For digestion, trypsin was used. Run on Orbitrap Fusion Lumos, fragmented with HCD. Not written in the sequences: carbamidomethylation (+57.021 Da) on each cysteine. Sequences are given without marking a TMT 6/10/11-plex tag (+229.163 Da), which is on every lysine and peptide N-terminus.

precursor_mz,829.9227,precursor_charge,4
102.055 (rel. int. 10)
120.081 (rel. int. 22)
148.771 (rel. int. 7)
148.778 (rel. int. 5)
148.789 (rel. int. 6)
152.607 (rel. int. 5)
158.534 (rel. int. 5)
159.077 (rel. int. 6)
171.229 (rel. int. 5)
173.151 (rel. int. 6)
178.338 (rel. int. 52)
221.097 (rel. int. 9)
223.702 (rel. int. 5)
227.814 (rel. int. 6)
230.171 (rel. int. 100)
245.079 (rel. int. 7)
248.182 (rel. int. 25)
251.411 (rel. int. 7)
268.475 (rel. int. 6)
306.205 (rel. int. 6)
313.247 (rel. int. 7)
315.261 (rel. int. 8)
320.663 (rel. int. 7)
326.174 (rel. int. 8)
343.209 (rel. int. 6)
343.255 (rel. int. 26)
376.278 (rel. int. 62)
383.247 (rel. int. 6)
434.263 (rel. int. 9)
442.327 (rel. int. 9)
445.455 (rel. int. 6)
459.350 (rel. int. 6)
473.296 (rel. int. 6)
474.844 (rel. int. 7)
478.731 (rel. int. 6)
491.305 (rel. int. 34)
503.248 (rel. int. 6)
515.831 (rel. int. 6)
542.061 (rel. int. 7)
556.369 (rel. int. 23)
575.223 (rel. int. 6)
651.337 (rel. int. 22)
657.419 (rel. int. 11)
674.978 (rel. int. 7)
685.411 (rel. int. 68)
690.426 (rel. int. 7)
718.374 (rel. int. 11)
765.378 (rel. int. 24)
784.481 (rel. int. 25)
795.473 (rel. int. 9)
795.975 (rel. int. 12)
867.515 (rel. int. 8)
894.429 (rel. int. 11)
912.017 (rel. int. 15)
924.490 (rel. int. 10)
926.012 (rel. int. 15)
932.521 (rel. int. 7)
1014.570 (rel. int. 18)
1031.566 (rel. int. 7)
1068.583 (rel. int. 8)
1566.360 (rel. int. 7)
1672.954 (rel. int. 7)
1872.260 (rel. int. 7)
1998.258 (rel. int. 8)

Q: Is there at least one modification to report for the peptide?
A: No, none to report.

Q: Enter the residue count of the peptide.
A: Length: 23 residues.

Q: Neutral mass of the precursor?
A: That works out to 3315.662 Da: (m/z − 1.00728) × 4.

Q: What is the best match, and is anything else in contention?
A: LVNEVTEFAKTCVADESAENCDK, secure

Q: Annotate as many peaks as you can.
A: [(376.278, "y1"), (491.305, "y2"), (651.337, "y3"), (326.174, "y3²⁺"), (765.378, "y4"), (894.429, "y5"), (343.255, "b1"), (442.327, "b2"), (556.369, "b3"), (685.411, "b4"), (784.481, "b5"), (1014.570, "b7"), (795.473, "b10²⁺"), (926.012, "b12²⁺"), (1068.583, "b15²⁺"), (473.296, "y2-H2O"), (867.515, "b6-H2O"), (315.261, "a1"), (657.419, "a4"), (159.077, "internal-SA"), (245.079, "internal-DE"), (102.055, "imm(E)"), (120.081, "imm(F)"), (230.171, "intact tag"), (795.975, "b10²⁺ M+1")]

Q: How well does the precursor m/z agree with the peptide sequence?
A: Calculation gives m/z 829.9216, hence an error of +1.4 ppm.